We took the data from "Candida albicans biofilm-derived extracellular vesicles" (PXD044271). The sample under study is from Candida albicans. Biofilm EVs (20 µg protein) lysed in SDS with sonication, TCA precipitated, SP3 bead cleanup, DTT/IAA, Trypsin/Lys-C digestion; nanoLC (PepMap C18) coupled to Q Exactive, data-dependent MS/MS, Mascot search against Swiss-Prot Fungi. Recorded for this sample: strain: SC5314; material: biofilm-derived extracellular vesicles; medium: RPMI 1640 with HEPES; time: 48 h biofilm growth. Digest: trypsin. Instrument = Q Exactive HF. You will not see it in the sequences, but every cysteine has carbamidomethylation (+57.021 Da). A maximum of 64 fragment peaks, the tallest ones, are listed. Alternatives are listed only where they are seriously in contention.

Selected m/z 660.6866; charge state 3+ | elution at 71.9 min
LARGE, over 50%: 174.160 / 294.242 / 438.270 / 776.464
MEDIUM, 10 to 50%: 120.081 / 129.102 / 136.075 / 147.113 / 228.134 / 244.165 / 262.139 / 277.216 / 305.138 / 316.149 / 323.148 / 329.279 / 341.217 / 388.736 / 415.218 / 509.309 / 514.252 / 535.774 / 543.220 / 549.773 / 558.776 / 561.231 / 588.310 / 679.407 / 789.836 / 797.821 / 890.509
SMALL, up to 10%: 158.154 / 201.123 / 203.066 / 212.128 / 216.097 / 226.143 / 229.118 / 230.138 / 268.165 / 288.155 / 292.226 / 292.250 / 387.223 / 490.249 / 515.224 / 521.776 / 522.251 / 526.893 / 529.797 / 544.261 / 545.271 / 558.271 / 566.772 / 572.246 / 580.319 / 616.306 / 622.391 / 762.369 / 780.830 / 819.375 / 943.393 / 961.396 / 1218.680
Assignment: SDLVEAFGGTLNPGLAPPPK - near certain, 99%
PTMs: none | Chemical formula: C90H142N22O28 | Cleavages seen: 14 of 19 | Protein match: Ammonium permease (FRP3, A0A1D8PHP8) | Residues: 64-83 | Residues the ladder does not order: S1-D2, A6-F7, G8-L11
Fragment matches: 120.081: imm. F, 129.102: y(1)-H2O, 147.113: y(1), 201.123: internal DL-CO, 203.066: b(2), 216.097: internal GGT, 228.134: internal LN, 229.118: internal DL, 244.165: y(2), 268.165: internal PGL, 288.155: a(3), 316.149: b(3), 341.217: y(3), 387.223: a(4), 388.736: y(8)++, 415.218: b(4), 438.270: y(4), 509.309: y(5), 544.261: b(5), 622.391: y(6), 679.407: y(7), 762.369: b(7), 776.464: y(8), 890.509: y(9), 1218.680: y(13)